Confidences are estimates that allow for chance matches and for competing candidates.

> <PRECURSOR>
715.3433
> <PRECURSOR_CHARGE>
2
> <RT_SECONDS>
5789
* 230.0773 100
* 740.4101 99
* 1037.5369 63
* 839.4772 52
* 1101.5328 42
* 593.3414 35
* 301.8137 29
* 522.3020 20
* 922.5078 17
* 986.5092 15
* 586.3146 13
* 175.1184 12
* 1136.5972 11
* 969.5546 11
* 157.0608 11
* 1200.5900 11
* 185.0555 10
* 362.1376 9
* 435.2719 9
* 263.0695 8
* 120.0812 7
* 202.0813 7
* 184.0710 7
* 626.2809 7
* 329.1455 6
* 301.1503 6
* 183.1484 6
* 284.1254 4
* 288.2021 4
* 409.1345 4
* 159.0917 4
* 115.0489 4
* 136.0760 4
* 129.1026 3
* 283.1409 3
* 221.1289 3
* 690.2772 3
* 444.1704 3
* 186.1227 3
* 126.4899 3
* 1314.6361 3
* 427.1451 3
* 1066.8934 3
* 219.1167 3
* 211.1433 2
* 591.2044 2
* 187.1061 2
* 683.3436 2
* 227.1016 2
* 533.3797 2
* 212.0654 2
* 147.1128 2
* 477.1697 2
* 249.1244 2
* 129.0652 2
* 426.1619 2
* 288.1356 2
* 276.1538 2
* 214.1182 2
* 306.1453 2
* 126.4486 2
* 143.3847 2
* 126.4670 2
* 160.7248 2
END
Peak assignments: 120.08 = imm(F); 175.12 = y1; 202.08 = a2; 212.07 = b2-H2O; 230.08 = b2; 263.07 = DM(ox) internal; 288.14 = FAS-H2O internal; 288.20 = y2; 301.15 = a3; 306.15 = FAS internal; 329.15 = b3; 362.14 = VDM(ox) internal; 426.16 = b4-H2O; 427.15 = b4-NH3; 435.27 = y3; 444.17 = b4; 522.30 = y4; 591.20 = b5; 593.34 = y5; 626.28 = b6-CH4SO; 683.34 = p-CH4SO++; 690.28 = b6; 740.41 = y6; 839.48 = y7; 922.51 = y8-CH4SO; 986.51 = y8; 1037.54 = y9-CH4SO; 1101.53 = y9; 1200.59 = y10
Candidate sequences: {"NN(deam)VDM(ox)VFASFIR": "weak", "N(deam)NVDM(ox)VFASFIR": "very weak"}
The site of the modification is ambiguous.
Species: Sordaria macrospora; Measured neutral mass: 1428.672 Da

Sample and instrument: Sampled organism(s): Sordaria macrospora. Experimental condition: strain: R19027 (wild type); genotype: wild type; genome: PRJNA391581; material: mycelium; time: 7 days; medium: BMM liquid medium; method: trypsin digestion, pH 8. Protein digestion was performed with trypsin.